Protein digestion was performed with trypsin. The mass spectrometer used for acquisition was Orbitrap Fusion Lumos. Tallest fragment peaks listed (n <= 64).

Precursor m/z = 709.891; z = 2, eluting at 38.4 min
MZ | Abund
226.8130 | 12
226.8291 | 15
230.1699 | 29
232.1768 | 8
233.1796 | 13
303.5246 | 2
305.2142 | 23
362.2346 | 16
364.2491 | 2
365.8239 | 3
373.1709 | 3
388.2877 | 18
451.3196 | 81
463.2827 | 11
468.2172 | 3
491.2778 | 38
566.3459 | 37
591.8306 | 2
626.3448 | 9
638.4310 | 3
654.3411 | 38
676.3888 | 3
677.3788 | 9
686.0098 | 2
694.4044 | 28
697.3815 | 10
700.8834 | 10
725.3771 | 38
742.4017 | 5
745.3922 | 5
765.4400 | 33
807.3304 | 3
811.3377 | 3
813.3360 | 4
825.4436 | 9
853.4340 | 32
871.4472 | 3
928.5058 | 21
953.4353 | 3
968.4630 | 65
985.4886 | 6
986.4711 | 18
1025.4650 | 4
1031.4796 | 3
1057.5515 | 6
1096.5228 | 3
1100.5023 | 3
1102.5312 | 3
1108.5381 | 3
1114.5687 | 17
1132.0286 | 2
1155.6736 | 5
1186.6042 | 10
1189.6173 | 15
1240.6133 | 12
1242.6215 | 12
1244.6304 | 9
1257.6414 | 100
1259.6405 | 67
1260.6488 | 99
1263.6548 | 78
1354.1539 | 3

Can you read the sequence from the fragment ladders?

The precursor is at m/z 709.891, its charge is 2+, and its neutral mass is 1417.767 Da.

Beginning at water plus a proton (19.018), read the y ions from the C-terminus:
y1 451.3196: +432.3018 = K(+304.21)
y2 566.3459: +115.0263 = D
y3 694.4044: +128.0585 = Q
y4 765.4400: +71.0356 = A
y5 928.5058: +163.0658 = Y
y6 1057.5515: +129.0457 = E
Difference between MH+ and the last y ion: 361.22 = G with the terminal +304.21

Here is the b series, read from the N-terminus and starting from a proton (1.007):
b1 362.2346: +361.2273 = G with the terminal +304.21
b2 491.2778: +129.0432 = E
b3 654.3411: +163.0633 = Y
b4 725.3771: +71.0360 = A
b5 853.4340: +128.0569 = Q
b6 968.4630: +115.0290 = D
Remainder from the last b ion to MH+ minus water: 432.30 = K(+304.21)

The peptide matched here is [+304.2071]-GEYAQDK[+304.2071]; its mass is calculated as 1417.770 Da.

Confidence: secure
Explained peaks:
  305.2142 cleaved tag
  362.2346 b1
  451.3196 y1
  463.2827 a2
  491.2778 b2
  566.3459 y2
  626.3448 a3
  654.3411 b3
  676.3888 y3-H2O
  677.3788 y3-NH3
  694.4044 y3
  697.3815 a4
  700.8834 p-H2O++
  725.3771 b4
  765.4400 y4
  825.4436 a5
  853.4340 b5
  928.5058 y5
  968.4630 b6
  1057.5515 y6